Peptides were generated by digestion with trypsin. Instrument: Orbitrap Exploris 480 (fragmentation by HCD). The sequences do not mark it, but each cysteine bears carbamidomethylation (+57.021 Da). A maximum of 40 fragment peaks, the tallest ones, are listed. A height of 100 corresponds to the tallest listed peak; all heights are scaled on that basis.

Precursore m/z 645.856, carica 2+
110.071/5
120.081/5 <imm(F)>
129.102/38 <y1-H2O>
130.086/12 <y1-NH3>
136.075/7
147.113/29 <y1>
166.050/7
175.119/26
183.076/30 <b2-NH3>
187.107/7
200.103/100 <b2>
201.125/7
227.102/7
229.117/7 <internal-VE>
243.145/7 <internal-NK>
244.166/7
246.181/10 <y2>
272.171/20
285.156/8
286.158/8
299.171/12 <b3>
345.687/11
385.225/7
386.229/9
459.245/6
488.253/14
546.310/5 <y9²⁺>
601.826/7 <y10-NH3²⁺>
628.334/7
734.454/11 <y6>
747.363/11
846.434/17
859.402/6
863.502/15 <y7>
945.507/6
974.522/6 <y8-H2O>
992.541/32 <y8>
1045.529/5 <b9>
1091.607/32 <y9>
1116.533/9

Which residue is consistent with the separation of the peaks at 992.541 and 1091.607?
Subtraction gives 99.066, which matches the residue mass of valine (V) (99.068).

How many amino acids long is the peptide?
Length: 11 residues.

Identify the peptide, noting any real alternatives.
AQVEEFNKVVK
ID confidence: 99%

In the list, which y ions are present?
y1, y2, y6, y7, y8 and y9.